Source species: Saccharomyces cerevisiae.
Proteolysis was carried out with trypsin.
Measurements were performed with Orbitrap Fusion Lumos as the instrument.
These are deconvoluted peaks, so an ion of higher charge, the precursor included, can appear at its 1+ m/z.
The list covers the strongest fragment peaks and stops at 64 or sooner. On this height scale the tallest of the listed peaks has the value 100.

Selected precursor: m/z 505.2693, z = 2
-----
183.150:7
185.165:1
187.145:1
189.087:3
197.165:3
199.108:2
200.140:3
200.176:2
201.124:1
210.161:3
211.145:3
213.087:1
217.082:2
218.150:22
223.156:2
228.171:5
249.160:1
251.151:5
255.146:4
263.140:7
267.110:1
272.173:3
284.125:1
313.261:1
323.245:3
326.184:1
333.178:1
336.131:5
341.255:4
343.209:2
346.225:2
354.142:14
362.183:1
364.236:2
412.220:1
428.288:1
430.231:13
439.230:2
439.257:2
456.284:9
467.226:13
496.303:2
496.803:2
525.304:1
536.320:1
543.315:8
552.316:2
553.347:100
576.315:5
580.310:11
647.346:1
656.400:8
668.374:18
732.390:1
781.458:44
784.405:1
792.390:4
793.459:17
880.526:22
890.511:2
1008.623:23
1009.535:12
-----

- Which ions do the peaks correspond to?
  189.09 is a2, 200.14 is y2-18, 201.12 is y2-17, 217.08 is b2, 218.15 is y2, 284.13 is int. PDA, 333.18 is y3, 336.13 is b3-18, 354.14 is b3, 364.24 is int. HLL, 412.22 is y4-18, 430.23 is y4, 439.23 is a4, 439.26 is int. LLPD, 467.23 is b4, 525.30 is y5-18, 543.32 is y5, 552.32 is a5, 580.31 is b5, 656.40 is y6, 792.39 is b7, 793.46 is y7, 1009.54 is parent

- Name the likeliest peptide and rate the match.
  {"SEHLLPDAK": 0.99}